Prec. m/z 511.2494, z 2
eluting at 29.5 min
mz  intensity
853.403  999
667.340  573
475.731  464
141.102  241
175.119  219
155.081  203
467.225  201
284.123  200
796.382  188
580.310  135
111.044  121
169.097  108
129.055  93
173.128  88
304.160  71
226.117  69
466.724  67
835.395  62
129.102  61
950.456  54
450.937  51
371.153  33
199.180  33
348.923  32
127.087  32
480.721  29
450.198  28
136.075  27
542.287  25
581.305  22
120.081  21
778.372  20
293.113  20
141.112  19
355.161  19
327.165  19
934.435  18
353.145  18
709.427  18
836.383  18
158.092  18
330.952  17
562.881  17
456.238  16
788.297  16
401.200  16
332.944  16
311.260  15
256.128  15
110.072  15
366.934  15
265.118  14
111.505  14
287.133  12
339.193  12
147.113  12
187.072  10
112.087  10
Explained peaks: 853.403 -> y7; 667.340 -> y5; 475.731 -> y8++; 141.102 -> a2; 175.119 -> y1; 155.081 -> internal PG; 467.225 -> y3; 284.123 -> internal PGQ[Deamidated]; 796.382 -> y6; 580.310 -> y4; 169.097 -> b2; 304.160 -> y2; 226.117 -> b3; 466.724 -> y8-H2O++; 835.395 -> y7-H2O; 950.456 -> y8; 371.153 -> internal PGQ[Deamidated]S; 127.087 -> internal PG-CO; 450.198 -> y3-NH3; 136.075 -> imm(Y); 778.372 -> y6-H2O; 293.113 -> internal YE; 355.161 -> b4; 327.165 -> a4; 836.383 -> y7-NH3; 158.092 -> y1-NH3; 265.118 -> internal YE-CO; 287.133 -> y2-NH3; 187.072 -> internal GQ[Deamidated]; 112.087 -> imm(R-NH3)
Possible peptides: {"APGQ[Deamidated]SLYER": 0.99}
Modifications: deamidation on Q4; Chemical formula: C44H68N12O16; Backbone bonds with an ion: 8 of 8

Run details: The sample under study is from Homo sapiens. MS/MS fragmentation: HCD.